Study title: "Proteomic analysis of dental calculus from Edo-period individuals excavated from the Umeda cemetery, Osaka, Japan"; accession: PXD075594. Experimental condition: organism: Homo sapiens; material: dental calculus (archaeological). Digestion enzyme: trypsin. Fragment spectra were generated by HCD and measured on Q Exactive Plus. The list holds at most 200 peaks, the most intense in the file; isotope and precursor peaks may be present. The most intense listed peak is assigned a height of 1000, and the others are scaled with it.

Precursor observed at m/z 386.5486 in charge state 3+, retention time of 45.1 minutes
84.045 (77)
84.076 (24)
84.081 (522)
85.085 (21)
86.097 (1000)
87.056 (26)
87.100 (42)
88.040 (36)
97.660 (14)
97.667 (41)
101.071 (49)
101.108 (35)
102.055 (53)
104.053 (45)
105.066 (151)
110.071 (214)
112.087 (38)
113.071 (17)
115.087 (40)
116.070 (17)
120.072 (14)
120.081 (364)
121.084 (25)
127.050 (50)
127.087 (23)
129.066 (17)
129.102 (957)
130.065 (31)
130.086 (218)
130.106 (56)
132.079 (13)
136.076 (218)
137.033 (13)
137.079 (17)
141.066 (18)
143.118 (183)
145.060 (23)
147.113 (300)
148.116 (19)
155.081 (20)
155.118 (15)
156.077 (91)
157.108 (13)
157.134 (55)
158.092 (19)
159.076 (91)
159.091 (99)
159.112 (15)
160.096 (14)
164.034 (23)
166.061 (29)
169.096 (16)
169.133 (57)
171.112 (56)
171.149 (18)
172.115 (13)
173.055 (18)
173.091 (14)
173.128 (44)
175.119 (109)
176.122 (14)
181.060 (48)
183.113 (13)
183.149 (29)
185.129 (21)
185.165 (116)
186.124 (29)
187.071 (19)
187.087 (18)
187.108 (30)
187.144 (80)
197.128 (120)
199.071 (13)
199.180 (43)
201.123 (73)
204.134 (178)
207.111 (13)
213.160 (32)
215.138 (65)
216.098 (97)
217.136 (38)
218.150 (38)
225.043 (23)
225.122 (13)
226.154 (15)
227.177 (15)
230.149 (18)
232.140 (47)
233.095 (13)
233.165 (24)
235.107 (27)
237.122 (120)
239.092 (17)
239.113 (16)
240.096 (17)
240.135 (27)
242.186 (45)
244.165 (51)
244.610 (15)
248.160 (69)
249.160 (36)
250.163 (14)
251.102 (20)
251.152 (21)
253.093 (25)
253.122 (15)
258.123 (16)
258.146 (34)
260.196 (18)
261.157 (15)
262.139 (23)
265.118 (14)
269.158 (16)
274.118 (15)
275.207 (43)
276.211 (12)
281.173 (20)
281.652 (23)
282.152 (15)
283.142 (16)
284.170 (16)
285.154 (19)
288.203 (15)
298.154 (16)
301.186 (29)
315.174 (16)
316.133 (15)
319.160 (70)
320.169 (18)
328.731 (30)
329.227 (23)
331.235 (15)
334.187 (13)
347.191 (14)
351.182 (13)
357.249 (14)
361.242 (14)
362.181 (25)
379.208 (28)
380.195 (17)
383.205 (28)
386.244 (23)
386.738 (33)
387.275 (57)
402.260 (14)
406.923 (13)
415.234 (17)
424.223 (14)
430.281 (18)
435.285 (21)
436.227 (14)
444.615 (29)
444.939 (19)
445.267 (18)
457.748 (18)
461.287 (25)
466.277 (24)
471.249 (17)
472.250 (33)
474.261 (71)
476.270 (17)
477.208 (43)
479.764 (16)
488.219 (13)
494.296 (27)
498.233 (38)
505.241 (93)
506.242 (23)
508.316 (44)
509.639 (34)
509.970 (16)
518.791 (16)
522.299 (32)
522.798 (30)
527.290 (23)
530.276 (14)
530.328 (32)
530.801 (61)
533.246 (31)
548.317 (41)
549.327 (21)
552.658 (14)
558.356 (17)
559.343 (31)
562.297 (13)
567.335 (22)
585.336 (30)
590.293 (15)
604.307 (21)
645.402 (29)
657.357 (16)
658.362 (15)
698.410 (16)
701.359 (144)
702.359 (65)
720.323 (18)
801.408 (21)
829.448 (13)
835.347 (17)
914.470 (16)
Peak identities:
147.113,y1 +K
204.134,y2 +G
319.160,y3 +N(deam)
505.241,y4 +W
253.122,y4++
604.307,y5 +V
701.359,y6 +P
351.182,y6++
829.448,y7 +K
415.234,y7++
216.098,b2 +SQ
129.102,y1-H2O
130.086,y1-NH3
186.124,y2-H2O
187.108,y2-NH3
488.219,y4-NH3
244.610,y4-NH3++
527.290,y9-NH3++
199.071,b2-NH3
269.158,b5-NH3++
301.186,a3
383.205,int(PVW)
498.233,int(PVWN(deam))
84.045,immonium Q-NH3
84.081,immonium K-NH3
86.097,immonium L/I
101.071,immonium Q
101.108,immonium K
159.091,immonium W
85.085,immonium K-NH3 13C
87.100,immonium L/I 13C
130.106,y1-H2O 13C
148.116,y1 13C
160.096,immonium W 13C
506.242,y4 13C
702.359,y6 13C
Peptide: SQIKPVWN(deam)GK, probability 99%
PTMs: deamidation on N8 | Calculated mass: 1156.6241 Da | Bond coverage: 8 of 9 | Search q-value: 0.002 | Precursor neutral mass: 1156.624 Da | Order taken from the database: S1-Q2